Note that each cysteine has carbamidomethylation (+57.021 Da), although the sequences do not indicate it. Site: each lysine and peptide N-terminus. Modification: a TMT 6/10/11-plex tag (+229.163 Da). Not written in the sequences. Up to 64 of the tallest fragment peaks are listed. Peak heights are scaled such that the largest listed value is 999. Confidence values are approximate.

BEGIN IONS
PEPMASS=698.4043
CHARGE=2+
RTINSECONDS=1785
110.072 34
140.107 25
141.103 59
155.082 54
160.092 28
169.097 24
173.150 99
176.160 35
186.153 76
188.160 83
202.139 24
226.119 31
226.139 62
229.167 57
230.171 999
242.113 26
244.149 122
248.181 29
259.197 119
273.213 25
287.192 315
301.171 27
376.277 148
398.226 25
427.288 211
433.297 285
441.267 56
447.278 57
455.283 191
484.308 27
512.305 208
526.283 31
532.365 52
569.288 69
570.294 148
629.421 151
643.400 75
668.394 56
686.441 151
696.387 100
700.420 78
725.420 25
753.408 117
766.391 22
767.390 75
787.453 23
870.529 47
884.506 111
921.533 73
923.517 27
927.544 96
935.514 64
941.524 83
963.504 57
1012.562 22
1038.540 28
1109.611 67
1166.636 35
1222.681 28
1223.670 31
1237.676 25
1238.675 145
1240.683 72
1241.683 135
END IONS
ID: GPAGPAGEPGK
Est. probability: 98%
Calculated mass: 1394.7924 Da; Error: +1.2 ppm; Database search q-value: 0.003; Cleavage: one end was not made by the enzyme
Interpreted peaks:
mz,ion
226.119,internal PAG
230.171,tag ion
259.197,a1
287.192,b1
376.277,y1
427.288,a3
433.297,y2
455.283,b3
484.308,a4
512.305,b4
787.453,y6
884.506,y7
923.517,y8-H2O
935.514,a9
941.524,y8
963.504,b9
1012.562,y9
1109.611,y10

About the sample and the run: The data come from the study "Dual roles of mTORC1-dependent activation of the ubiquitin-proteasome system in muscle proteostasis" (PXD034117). The sample originates from Mus musculus. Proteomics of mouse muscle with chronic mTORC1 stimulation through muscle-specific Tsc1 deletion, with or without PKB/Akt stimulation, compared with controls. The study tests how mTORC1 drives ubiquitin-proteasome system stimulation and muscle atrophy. Experimental condition: material: skeletal muscle. The proteins underwent trypsin digestion. Instrument: Q Exactive HF.